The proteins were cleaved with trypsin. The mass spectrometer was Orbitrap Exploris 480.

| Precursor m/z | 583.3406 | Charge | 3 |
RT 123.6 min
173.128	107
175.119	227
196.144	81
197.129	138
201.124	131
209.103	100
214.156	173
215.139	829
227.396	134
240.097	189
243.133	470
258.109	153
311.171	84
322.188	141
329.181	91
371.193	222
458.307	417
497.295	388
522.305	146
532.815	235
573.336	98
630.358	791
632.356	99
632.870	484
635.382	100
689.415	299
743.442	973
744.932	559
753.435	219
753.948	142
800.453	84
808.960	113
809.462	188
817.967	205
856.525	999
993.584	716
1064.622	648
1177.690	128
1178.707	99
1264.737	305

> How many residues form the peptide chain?
It has 16 residues.

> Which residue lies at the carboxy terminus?
Arginine, written R.

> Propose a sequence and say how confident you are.
IEQISIAHLLGDAIVR
How sure: 0.99

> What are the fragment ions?
  173.128 int IS-28
  175.119 y1
  201.124 int IS
  209.103 int AH
  215.139 a2
  240.097 int EQ-18
  243.133 b2
  258.109 int EQ
  311.171 int QIS-18
  322.188 int IAH
  329.181 int QIS
  371.193 b3
  458.307 y4
  497.295 y9^2
  532.815 y10^2
  573.336 y5
  630.358 y6
  632.870 y12^2
  689.415 y13^2
  743.442 y7
  744.932 y14-17^2
  753.435 y14^2
  808.960 y15-18^2
  809.462 y15-18^2 isotope
  817.967 y15^2
  856.525 y8
  993.584 y9
  1064.622 y10
  1264.737 y12

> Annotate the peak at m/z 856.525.
The signal at m/z 856.525 is annotated y8: the last 8 residues (LLGDAIVR), charge 1+.

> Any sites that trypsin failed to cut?
No missed sites.

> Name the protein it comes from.
Ribose-phosphate pyrophosphokinase 1 (prs1, P65239), residues 290 to 305.